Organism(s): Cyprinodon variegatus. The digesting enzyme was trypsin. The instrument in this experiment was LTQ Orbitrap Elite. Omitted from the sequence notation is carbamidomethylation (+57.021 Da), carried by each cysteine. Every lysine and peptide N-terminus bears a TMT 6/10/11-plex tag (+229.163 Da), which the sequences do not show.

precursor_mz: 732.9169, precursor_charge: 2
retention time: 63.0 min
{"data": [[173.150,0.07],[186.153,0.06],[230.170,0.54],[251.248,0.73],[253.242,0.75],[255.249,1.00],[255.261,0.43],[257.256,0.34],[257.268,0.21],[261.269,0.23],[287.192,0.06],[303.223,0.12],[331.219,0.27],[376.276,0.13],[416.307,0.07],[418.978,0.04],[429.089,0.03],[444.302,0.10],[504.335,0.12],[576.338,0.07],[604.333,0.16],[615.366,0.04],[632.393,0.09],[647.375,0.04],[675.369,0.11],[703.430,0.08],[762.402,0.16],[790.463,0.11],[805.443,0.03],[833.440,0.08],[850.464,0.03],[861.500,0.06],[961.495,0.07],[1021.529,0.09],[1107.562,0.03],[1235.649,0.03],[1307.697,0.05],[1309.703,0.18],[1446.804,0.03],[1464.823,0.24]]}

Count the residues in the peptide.
9 residues.

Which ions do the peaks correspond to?
intact tag 230.17 | a1 303.22 | b1 331.22 | y1 376.28 | a2 416.31 | b2 444.30 | y2 504.34 | a3 576.34 | b3 604.33 | y3-NH3 615.37 | y3 632.39 | a4 647.38 | b4 675.37 | y4 703.43 | b5 762.40 | y5 790.46 | a6 805.44 | b6 833.44 | y6 861.50 | b7 961.50 | y7 1021.53 | prec 1464.82

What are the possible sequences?
  TICASAQQK, very strong